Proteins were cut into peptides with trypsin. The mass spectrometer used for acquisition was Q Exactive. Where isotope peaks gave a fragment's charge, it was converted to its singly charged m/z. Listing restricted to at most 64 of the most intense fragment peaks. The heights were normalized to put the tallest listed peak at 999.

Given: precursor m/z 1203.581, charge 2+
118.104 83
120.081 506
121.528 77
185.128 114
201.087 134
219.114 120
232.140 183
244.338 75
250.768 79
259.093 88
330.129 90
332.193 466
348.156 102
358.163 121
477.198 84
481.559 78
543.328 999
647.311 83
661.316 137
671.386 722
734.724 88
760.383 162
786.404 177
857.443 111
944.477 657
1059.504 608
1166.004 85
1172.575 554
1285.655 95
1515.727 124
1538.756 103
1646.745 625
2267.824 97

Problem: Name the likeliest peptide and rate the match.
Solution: LAFAEEVMDDILDSADQPLTGR
Conf.: 0.99

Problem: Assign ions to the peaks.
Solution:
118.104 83 ?
120.081 506 F immonium
121.528 77 ?
185.128 114 b2
201.087 134 int AE
219.114 120 int AF
232.140 183 y2
244.338 75 ?
250.768 79 ?
259.093 88 int EE
330.129 90 int AEE
332.193 466 b3
348.156 102 int FAE
358.163 121 ?
477.198 84 int FAEE
481.559 78 ?
543.328 999 y5
647.311 83 ?
661.316 137 b6
671.386 722 y6
734.724 88 ?
760.383 162 b7
786.404 177 y7
857.443 111 y8
944.477 657 y9
1059.504 608 y10
1166.004 85 ?
1172.575 554 y11
1285.655 95 y12
1515.727 124 y14
1538.756 103 ?
1646.745 625 y15
2267.824 97 ?

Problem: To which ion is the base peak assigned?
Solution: mz=543.328; ion=y5; description=the last 5 residues (PLTGR), charge 1+

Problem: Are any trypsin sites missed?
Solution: No site was missed.

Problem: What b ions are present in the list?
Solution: b2, b3, b6 and b7.